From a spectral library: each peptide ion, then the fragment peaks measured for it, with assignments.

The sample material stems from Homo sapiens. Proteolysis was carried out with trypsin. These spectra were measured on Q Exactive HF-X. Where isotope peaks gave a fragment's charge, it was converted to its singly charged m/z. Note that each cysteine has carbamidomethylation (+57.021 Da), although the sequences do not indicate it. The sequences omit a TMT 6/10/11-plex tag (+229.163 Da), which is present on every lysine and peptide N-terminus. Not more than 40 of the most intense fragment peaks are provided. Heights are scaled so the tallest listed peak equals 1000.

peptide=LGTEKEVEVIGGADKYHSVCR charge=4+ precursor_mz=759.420
{110.071, 39} (immonium H)
{173.150, 24}
{175.119, 77} (y1)
{230.171, 208} (cleaved tag)
{315.260, 33} (a1)
{343.255, 39} (b1)
{521.251, 31} (y4)
{630.367, 23} (b4)
{658.311, 25} (y5)
{987.627, 20} (b5)
{1024.519, 27} (y16++)
{1088.675, 26} (a6)
{1116.670, 74} (b6)
{1178.634, 185} (y7)
{1187.744, 21} (a7)
{1215.740, 45} (b7)
{1316.787, 25} (a8)
{1344.782, 147} (b8)
{1443.850, 101} (b9)
{1478.740, 65} (y11)
{1556.935, 40} (b10)
{1591.824, 41} (y12)
{1690.895, 31} (y13)
{1819.939, 26} (y14)
{1857.044, 48} (b14)
{2214.305, 28} (b15)
{2377.366, 34} (b16)
{2405.306, 27} (y17)
{2514.424, 34} (b17)
{2601.450, 29} (b18)
{2692.421, 59} (y20)
{2703.401, 24}
{2720.413, 60}
{2725.427, 49}
{2805.503, 59}
{2860.527, 112}
{2878.544, 580}
{2943.653, 21}
{3016.653, 80}
{3034.667, 1000} (prec)
Assignment confidence: very high, 99%

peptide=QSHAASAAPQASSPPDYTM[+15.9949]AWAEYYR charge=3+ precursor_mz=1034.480
{101.071, 46} (immonium Q)
{115.087, 92}
{136.076, 123} (immonium Y)
{138.055, 69}
{175.120, 107} (y1)
{198.124, 63} (int PQ-CO)
{213.088, 55} (int PD)
{226.119, 320} (int PQ)
{230.171, 131} (cleaved tag)
{248.182, 99}
{277.667, 53}
{297.157, 219} (int APQ)
{310.141, 69} (int PPD)
{358.230, 60} (b1)
{366.178, 112}
{445.263, 50} (b2)
{501.248, 93} (y3)
{554.327, 46} (a3)
{582.322, 290} (b3)
{653.359, 338} (b4)
{701.327, 90} (y5)
{724.396, 345} (b5)
{793.418, 381} (b6-H2O)
{811.429, 403} (b6)
{854.471, 88} (a7)
{864.455, 479} (b7-H2O)
{882.466, 523} (b7)
{887.408, 84} (y6)
{925.506, 76} (a8)
{953.503, 1000} (b8)
{958.446, 111} (y7)
{1015.468, 77}
{1041.480, 53} (y8-CH4SO)
{1142.531, 74} (y9-CH4SO)
{1150.621, 52} (a10)
{1178.615, 121} (b10)
{1305.594, 141} (y10-CH4SO)
{1517.674, 177} (y12-CH4SO)
{1614.727, 545} (y13-CH4SO)
{1678.727, 238} (y13)
Assignment confidence: very high, 99%